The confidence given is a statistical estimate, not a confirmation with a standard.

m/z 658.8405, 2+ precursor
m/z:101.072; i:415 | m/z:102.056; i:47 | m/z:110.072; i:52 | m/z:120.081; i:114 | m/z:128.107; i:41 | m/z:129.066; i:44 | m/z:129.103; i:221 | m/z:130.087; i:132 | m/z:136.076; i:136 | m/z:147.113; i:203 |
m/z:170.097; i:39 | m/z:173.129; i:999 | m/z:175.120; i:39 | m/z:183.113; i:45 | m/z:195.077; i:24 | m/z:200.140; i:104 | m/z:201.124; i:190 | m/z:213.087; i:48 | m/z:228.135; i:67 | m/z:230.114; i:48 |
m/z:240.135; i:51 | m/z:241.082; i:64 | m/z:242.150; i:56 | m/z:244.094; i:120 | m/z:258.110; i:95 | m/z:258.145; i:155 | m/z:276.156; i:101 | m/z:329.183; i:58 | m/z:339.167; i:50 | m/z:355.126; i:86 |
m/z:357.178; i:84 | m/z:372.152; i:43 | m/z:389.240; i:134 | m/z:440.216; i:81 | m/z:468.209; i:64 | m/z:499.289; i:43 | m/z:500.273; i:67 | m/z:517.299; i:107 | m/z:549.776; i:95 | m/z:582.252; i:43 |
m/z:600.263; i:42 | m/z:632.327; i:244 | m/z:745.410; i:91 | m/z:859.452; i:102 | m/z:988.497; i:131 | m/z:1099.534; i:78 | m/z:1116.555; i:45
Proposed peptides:
* SLQENIDQLEK, 99%
Chemical formula: C55H93N15O22
Precursor error: +3.4 ppm
Intensity explained: 83%
Observed mass: 1315.666 Da
Stretches of unproven order: S1-L2
Matched peaks: 147.113 [y1], 276.156 [y2], 389.240 [y3], 517.299 [y4], 632.327 [y5], 745.410 [y6], 859.452 [y7], 988.497 [y8], 1116.555 [y9], 201.124 [b2], 329.183 [b3], 129.103 [y1-H2O], 130.087 [y1-NH3], 258.145 [y2-H2O], 499.289 [y4-H2O], 500.273 [y4-NH3], 1099.534 [y9-NH3], 549.776 [y9-H2O++], 183.113 [b2-H2O], 440.216 [b4-H2O], 173.129 [a2], 200.140 [internal NI-CO], 228.135 [internal NI], 230.114 [internal QE-CO], 242.150 [internal LQ], 244.094 [internal EN], 258.110 [internal QE], 339.167 [internal ENI-H2O], 357.178 [internal ENI], 372.152 [internal QEN], 101.072 [immonium Q], 102.056 [immonium E]

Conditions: Species: Equus caballus. Sample conditions: material: synovial fluid; extract: ProteoMiner depleted. Digestion: trypsin. Spectra from Q Exactive.